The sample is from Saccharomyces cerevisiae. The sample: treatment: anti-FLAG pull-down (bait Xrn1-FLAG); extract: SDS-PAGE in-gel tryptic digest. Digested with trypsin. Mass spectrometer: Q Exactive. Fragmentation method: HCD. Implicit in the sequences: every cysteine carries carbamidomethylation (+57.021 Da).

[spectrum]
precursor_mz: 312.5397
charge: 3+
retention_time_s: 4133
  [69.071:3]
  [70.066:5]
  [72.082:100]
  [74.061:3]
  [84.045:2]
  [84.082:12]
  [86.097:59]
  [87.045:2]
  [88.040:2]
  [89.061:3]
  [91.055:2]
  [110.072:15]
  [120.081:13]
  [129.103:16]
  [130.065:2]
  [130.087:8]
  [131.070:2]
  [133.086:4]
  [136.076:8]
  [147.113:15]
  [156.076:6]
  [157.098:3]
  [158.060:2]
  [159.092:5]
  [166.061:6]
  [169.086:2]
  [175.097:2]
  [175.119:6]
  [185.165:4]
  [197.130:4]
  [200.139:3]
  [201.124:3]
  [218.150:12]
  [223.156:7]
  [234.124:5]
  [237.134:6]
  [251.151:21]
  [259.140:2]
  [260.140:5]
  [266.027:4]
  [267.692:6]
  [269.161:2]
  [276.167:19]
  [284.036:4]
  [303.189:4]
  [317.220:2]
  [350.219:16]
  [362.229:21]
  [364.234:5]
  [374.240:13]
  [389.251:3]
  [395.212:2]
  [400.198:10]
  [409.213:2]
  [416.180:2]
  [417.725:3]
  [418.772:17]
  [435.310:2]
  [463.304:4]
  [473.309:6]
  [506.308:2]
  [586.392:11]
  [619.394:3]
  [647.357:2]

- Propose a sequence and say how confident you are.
  VLHIVGVAK - high, 99%

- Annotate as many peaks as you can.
  72.082: immonium V
74.061: y1^2
84.082: immonium K-NH3
86.097: immonium L/I
110.072: immonium H
129.103: y1-H2O
130.087: y1-NH3
147.113: y1
157.098: internal-VG
185.165: a2
200.139: y2-H2O
201.124: y2-NH3
218.150: y2
223.156: internal-LH-CO
251.151: internal-LH
317.220: y3
350.219: b3
362.229: y7^2
364.234: internal-LHI
374.240: y4
418.772: y8^2
435.310: a4
463.304: b4
473.309: y5
586.392: y6
619.394: b6

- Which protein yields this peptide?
  Transaminated amino acid decarboxylase (ARO10, Q06408), residues 121 to 129.

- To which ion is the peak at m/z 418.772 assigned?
  The signal at m/z 418.772 is annotated y8^2: the last 8 residues (LHIVGVAK), charge 2+.